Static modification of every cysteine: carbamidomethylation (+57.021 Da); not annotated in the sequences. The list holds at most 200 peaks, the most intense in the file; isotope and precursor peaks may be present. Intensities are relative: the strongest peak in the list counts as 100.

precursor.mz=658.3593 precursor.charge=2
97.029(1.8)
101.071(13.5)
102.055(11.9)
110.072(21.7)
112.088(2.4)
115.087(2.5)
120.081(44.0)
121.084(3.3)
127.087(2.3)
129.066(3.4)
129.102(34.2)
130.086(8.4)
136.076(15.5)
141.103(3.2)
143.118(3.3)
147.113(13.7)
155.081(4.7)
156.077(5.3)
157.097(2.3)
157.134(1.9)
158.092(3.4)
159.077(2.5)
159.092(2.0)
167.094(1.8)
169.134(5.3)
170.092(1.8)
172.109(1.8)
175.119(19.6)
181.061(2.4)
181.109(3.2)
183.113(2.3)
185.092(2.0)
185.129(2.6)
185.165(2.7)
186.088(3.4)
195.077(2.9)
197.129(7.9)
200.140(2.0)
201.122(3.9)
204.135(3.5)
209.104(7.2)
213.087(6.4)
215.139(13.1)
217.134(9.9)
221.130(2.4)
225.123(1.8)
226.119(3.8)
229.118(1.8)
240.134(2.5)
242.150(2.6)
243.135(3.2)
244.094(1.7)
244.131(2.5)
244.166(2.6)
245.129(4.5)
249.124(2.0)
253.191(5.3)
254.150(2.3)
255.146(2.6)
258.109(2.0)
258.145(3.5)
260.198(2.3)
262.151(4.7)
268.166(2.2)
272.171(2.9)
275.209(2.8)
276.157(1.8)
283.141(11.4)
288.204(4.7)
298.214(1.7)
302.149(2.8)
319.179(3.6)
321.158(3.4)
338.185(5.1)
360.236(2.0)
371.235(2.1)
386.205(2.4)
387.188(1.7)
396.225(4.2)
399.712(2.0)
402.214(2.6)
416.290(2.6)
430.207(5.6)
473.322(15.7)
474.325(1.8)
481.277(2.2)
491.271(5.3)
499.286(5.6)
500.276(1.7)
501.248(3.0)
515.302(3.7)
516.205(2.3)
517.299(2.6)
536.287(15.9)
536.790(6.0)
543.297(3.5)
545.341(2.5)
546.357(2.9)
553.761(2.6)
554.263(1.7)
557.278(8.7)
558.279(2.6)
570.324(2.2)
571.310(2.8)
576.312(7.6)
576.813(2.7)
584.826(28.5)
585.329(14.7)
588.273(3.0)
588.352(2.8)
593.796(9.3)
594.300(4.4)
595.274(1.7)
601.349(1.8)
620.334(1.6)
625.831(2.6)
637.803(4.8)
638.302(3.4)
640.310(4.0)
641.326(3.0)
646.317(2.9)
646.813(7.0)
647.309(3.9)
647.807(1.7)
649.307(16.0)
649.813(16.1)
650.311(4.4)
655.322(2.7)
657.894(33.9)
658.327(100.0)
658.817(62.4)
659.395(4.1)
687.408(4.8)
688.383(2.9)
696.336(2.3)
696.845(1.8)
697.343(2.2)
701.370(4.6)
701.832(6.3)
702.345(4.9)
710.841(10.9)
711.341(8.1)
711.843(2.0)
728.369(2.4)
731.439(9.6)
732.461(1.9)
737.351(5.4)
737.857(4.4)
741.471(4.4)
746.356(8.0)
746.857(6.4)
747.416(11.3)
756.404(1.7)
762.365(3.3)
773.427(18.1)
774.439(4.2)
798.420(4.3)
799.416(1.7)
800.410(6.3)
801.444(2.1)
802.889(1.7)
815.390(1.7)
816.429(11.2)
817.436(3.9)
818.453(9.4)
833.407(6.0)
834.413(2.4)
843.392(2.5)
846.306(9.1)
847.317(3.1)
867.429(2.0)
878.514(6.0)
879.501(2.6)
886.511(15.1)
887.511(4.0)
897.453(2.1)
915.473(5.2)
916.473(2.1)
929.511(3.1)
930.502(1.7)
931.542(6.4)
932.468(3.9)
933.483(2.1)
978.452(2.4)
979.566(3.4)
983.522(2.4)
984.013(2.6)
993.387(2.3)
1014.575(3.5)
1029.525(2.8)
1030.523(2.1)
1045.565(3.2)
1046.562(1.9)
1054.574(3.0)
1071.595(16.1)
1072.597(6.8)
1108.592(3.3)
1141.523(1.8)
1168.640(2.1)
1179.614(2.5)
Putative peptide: no confident match
Measured neutral mass: 1314.704 Da

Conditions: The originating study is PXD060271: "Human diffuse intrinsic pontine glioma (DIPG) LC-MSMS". The analysed material came from Homo sapiens. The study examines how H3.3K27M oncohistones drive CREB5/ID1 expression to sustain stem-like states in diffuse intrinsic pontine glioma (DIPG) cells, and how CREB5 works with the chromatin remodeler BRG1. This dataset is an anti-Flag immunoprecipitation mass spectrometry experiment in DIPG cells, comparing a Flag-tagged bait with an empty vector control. Whole cell lysates pulled down with anti-Flag affinity gel; eluates run on SDS-PAGE, Coomassie-stained, all bands excised and in-gel digested; LC-MS/MS on Q Exactive HF; proteins searched against human UniProt at 1% FDR. Experimental condition: material: cells; extract: anti-Flag immunoprecipitation. Peptides were generated by digestion with trypsin. Which instrument and fragmentation? Q Exactive HF and HCD.